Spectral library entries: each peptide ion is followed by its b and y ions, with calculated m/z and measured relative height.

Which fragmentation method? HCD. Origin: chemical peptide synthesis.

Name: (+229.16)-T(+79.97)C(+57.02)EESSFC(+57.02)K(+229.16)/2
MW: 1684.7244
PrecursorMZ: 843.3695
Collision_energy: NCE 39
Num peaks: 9
376.276 100 y1
411.184 23 b1
536.306 96 y2
683.375 57 y3
770.407 55 y4
857.439 66 y5
986.481 38 y6
1115.524 22 y7
1275.555 29 y8

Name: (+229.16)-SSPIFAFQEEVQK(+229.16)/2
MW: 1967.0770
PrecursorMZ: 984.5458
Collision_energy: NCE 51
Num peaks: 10
317.202 99 b1
404.234 100 b2
501.287 11 b3
504.334 11 y2
603.403 3 y3
614.371 45 b4
732.445 1 y4
761.440 20 b5
832.477 8 b6
979.545 1 b7

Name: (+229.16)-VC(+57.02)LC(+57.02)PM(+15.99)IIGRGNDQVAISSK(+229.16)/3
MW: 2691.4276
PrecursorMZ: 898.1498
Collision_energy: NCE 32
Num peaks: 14
329.239 62 b1
376.276 38 y1
463.308 25 y2
489.269 25 b2
550.340 50 y3
602.353 25 b3
663.424 25 y4
734.461 38 y5
762.384 38 b4
833.529 12 y6
866.431 100 b13 2+
961.588 75 y7
966.033 12 y16 2+
1182.605 12 y19 2+

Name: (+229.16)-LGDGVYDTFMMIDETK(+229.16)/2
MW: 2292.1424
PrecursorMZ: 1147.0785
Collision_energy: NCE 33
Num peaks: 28
343.254 28 b1
376.276 32 y1
400.276 8 b2
477.323 34 y2
515.303 100 b3
572.324 19 b4
606.366 60 y3
671.393 31 b5
721.393 30 y4
834.456 33 b6
949.483 66 b7
965.518 22 y6
1050.531 14 b8
1096.558 19 y7
1197.599 18 b9
1243.626 14 y8
1328.639 21 b10
1344.674 38 y9
1459.701 29 y10
1572.764 9 b12
1622.764 21 y11
1687.791 21 b13
1721.833 2 y12
1778.854 27 y13
1816.833 6 b14
1893.881 2 y14
1917.881 3 b15
1950.903 8 y15

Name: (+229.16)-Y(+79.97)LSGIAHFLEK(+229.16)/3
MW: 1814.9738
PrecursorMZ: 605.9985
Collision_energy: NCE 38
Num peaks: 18
376.276 39 y1
451.768 23 y5 2+
473.200 9 b1
505.318 58 y2
526.262 40 b7 2+
586.284 15 b2
599.797 13 b8 2+
618.402 100 y3
656.339 3 b9 2+
673.316 5 b3
720.860 2 b10 2+
730.337 39 b4
765.471 83 y4
843.422 49 b5
902.530 9 y5
914.459 93 b6
973.567 3 y6
1051.517 3 b7

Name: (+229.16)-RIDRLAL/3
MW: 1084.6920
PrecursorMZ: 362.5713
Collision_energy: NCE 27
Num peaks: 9
132.102 100 y1
193.639 37 b1 2+
203.139 30 y2
307.695 100 b3 2+
385.745 33 b4 2+
472.324 44 y4
477.806 19 b6 2+
587.351 33 y5
700.435 15 y6

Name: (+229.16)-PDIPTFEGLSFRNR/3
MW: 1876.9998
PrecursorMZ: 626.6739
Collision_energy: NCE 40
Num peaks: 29
175.119 20 y1
289.162 8 y2
296.669 2 y4 2+
340.185 3 y5 2+
396.727 1 y6 2+
425.238 24 y7 2+
442.250 100 b2
445.263 1 y3
489.759 2 y8 2+
555.334 64 b3
563.294 4 y9 2+
592.331 2 y4
613.817 2 y10 2+
652.387 4 b4
662.344 48 y11 2+
679.363 6 y5
718.886 28 y12 2+
753.434 25 b5
792.448 2 y6
795.430 1 b12 2+
849.469 8 y7
852.451 5 b13 2+
900.503 7 b6
978.512 4 y8
1029.545 4 b7
1086.567 6 b8
1125.580 3 y9
1226.628 3 y10
1323.680 9 y11

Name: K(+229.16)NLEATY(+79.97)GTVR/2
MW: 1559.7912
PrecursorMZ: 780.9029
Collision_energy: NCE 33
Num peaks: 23
175.119 100 y1
274.187 20 y2
375.235 4 y3
432.257 10 y4
443.763 5 b6 2+
472.308 42 b2
565.278 3 b7 2+
585.392 22 b3
593.789 4 b8 2+
644.313 4 b9 2+
675.286 6 y5
693.847 3 b10 2+
714.435 69 b4
776.334 12 y6
785.472 28 b5
847.371 43 y7
886.520 13 b6
976.414 7 y8
1089.498 15 y9
1129.549 4 b7
1186.571 5 b8
1287.618 5 b9
1386.687 18 b10

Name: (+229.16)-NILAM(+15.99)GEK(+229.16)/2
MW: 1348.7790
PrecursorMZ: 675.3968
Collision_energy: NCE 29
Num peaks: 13
344.213 86 b1
376.276 67 y1
457.297 100 b2
505.318 9 y2
562.340 48 y3
570.381 84 b3
641.418 59 b4
709.375 23 y4
780.412 37 y5
788.454 14 b5
893.496 37 y6
974.518 17 b7
1006.580 11 y7

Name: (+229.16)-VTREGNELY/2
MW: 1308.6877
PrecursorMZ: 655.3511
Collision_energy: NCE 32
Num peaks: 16
182.081 12 y1
295.165 8 y2
329.239 9 b1
358.219 6 b4 2+
386.729 2 b5 2+
430.286 4 b2
443.751 9 b6 2+
508.272 100 b7 2+
564.814 48 b8 2+
586.387 2 b3
772.451 1 b5
880.416 1 y7
886.494 2 b6
981.464 11 y8
1015.537 8 b7
1128.621 3 b8

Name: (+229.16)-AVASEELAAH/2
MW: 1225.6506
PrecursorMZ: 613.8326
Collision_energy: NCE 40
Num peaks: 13
156.077 100 y1
227.114 22 y2
298.151 5 y3
301.207 14 b1
400.276 15 b2
411.235 1 y4
471.313 16 b3
558.345 11 b4
687.387 24 b5
816.430 57 b6
929.514 17 b7
1000.551 11 b8
1071.588 2 b9

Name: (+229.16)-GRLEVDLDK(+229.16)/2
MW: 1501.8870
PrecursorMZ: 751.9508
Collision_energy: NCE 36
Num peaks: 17
287.192 2 b1
376.276 100 y1
443.293 12 b2
450.261 4 b6 2+
491.303 7 y2
556.377 2 b3
564.317 11 b8 2+
604.387 43 y3
685.419 14 b4
719.414 43 y4
784.488 4 b5
818.482 11 y5
899.515 63 b6
947.525 5 y6
1012.599 5 b7
1060.609 10 y7
1127.626 71 b8